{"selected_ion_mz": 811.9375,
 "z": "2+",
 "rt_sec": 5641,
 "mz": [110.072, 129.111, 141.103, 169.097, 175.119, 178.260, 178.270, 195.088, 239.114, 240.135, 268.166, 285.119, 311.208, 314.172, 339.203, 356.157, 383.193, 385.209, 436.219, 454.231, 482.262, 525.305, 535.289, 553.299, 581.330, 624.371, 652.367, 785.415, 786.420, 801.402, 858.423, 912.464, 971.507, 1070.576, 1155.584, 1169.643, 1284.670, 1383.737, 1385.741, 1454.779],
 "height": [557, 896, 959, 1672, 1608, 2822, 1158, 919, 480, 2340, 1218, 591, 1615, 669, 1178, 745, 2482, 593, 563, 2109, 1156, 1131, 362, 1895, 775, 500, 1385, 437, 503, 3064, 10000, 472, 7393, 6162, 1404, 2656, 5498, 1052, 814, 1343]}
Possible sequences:
1. APAVDVVIGPQTYHR, 0.99
Modifications: none; Elemental formula: C73H115N21O21; Intensity explained: 85%; Backbone bonds with an ion: 9 of 14; Source protein: tRNA-2-methylthio-N(6)-dimethylallyladenosine synthase (miaB, Q2KD88); Protein positions: 118-132; Protein's organism: Rhizobium etli; Neutral mass: 1621.860 Da; Residues whose order the peaks leave open: A1-P2, P10-H14
Annotated peaks: 110.07 is imm H; 141.10 is a2; 169.10 is b2; 175.12 is y1; 240.14 is b3; 268.17 is int PAV; 311.21 is a4; 314.17 is int VDV; 339.20 is b4; 383.19 is int PAVD; 385.21 is int AVDV; 436.22 is b5-H2O; 454.23 is b5; 482.26 is int PAVDV; 525.31 is a6; 535.29 is b6-H2O; 553.30 is b6; 581.33 is int PAVDVV; 624.37 is a7; 652.37 is b7; 801.40 is y6; 858.42 is y7; 971.51 is y8; 1070.58 is y9; 1169.64 is y10; 1284.67 is y11; 1383.74 is y12; 1454.78 is y13

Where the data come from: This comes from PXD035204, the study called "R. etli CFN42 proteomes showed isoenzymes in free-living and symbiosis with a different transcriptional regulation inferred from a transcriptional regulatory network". The origin of the sample is Rhizobium etli CFN 42. The peptides come from proteins digested with trypsin. The instrument in this experiment was LTQ; ions were fragmented by HCD.